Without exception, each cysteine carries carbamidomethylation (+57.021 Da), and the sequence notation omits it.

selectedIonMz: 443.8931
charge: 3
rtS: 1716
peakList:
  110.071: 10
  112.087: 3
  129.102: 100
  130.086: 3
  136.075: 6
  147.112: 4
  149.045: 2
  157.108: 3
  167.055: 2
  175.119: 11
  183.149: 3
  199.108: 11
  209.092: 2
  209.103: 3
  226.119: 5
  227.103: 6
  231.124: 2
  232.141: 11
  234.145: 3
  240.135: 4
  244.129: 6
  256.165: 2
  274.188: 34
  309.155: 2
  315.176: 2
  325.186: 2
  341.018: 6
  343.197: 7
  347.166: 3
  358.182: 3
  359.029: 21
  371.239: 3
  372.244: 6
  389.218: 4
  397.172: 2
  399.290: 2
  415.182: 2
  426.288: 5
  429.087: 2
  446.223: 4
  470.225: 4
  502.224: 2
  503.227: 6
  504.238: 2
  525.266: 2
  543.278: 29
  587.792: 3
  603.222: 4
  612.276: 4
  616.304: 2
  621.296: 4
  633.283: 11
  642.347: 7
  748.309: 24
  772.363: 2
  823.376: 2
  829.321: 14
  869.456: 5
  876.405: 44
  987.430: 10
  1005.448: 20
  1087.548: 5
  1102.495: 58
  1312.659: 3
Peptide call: VKPEKDEDDVR - 0.99
Mods: none | Formula: C55H92N16O22 | Intensity explained: 40% | Bond coverage: 9 of 10 | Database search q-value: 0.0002 | Observed mass: 1328.657 Da | Termini: one end was not made by the enzyme
Fragment assignments: {"immonium R-NH3": 112.09, "y1-H2O": 157.11, "y1": 175.12, "y2": 274.19, "y3": 389.22, "int PEKD": 470.23, "y8^2+": 503.23, "y4": 504.24, "y5": 633.28, "y6": 748.31, "y7": 876.41, "y8-H2O": 987.43, "y8": 1005.45, "y9": 1102.50}

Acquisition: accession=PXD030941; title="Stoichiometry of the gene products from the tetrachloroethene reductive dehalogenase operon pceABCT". The proteins underwent trypsin digestion. Spectra from Orbitrap Exploris 480.